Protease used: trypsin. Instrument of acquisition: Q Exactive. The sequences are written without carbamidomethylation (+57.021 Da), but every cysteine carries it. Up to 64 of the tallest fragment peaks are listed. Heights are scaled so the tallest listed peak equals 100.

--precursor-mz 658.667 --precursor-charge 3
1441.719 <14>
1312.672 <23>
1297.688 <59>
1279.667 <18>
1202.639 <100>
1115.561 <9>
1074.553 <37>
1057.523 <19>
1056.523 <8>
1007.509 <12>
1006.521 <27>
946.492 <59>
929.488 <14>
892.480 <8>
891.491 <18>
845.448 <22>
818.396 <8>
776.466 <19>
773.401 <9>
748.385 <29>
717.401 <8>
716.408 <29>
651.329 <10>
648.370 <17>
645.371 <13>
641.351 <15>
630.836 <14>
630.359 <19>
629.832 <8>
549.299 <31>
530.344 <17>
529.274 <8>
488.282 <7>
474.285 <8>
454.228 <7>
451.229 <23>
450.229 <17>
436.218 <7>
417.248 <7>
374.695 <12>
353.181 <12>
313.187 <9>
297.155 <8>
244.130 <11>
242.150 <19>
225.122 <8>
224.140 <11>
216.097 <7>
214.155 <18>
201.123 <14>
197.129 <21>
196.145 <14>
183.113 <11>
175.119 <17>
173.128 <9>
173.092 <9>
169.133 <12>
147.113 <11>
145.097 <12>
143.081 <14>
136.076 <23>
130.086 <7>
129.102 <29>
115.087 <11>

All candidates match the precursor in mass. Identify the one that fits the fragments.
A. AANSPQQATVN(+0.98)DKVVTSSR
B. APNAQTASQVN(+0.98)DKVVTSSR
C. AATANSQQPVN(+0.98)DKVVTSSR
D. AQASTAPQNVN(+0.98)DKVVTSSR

Choice C (AATANSQQPVN(+0.98)DKVVTSSR).

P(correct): 0.98
What each peak is: y11 1202.639, y5 549.299, y9 1006.521, y12-H2O 1312.672, y6-H2O 630.359, y7 776.466, y8 891.491, y6 648.370, y4 450.229, y1 175.119, b2 143.081, y13-NH3 1441.719, a2 115.087, b3 244.130, y14 2+ 773.401, b4-H2O 297.155